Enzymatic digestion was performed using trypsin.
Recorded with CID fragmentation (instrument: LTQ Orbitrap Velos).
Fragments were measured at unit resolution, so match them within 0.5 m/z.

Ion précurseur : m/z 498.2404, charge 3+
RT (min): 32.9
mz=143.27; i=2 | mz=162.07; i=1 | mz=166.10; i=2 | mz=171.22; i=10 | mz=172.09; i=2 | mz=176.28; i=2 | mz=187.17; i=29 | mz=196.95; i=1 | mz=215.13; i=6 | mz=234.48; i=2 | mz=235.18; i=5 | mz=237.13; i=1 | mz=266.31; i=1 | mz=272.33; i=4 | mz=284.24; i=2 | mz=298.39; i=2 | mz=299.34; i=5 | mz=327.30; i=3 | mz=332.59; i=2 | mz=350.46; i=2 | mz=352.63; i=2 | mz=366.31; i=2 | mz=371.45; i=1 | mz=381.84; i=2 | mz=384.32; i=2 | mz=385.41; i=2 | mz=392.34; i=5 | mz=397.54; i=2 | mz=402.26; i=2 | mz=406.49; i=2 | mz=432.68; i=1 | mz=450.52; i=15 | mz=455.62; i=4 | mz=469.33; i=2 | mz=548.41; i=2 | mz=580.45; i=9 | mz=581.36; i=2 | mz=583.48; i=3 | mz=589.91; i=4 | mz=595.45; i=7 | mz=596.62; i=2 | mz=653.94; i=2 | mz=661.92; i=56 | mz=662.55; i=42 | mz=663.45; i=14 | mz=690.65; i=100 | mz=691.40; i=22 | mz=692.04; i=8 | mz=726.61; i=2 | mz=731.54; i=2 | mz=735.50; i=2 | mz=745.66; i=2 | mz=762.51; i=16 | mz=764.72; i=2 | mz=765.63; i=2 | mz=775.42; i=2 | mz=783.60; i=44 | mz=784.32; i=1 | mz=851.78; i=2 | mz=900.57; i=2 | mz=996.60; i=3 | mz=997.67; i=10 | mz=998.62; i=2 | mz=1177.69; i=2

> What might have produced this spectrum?
LGYYPHVDENTGK 0.99

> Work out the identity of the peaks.
548.41: y(5) | 762.51: y(7) | 381.84: y(7)(2+) | 450.52: y(8)(2+) | 996.60: y(9) | 580.45: y(10)(2+) | 661.92: y(11)(2+) | 690.65: y(12)(2+) | 171.22: b(2) | 187.17: y(2)-NH3

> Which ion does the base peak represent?
The signal at m/z 690.65 is annotated y(12)(2+): the last 12 residues (GYYPHVDENTGK), charge 2+.